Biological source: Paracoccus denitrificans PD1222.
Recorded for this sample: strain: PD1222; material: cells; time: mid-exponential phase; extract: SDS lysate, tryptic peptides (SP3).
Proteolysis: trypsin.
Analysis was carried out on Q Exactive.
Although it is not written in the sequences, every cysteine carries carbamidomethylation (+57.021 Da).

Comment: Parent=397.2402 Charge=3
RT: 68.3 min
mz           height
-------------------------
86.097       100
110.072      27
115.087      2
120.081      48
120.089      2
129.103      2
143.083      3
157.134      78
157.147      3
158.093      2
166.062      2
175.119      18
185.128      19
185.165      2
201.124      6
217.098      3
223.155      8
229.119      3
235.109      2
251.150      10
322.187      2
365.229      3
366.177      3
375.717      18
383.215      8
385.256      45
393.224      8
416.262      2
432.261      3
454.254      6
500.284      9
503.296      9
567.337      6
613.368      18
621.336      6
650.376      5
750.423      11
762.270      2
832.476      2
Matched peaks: 175.119 is y1, 385.256 is y3, 500.284 is y4, 613.368 is y5, 750.423 is y6, 375.717 is y6(2+), 432.261 is y7(2+), 503.296 is y9(2+), 185.128 is b2, 158.093 is y1-NH3, 157.134 is a2, 115.087 is int AA-CO, 143.083 is int AA, 201.124 is int LD-CO, 223.155 is int LH-CO, 229.119 is int LD, 251.150 is int LH, 322.187 is int ALH, 366.177 is int HLD, 393.224 is int AALH, 86.097 is immonium L/I, 110.072 is immonium H
Best candidate: AIAALHLDPLR
Match probability: 99%
Next best: none
PTMs: none; Monoisotopic mass: 1188.6979 Da; Precursor mass error: +0.7 ppm; Matched intensity: 79%; Backbone bonds with an ion: 7 of 10; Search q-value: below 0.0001; Protein match: ABC transporter related protein (Pden_4385, A1BAA5); Species: Paracoccus denitrificans; Neutral mass: 1188.699 Da; Order taken from the database: A1-I2, P9-L10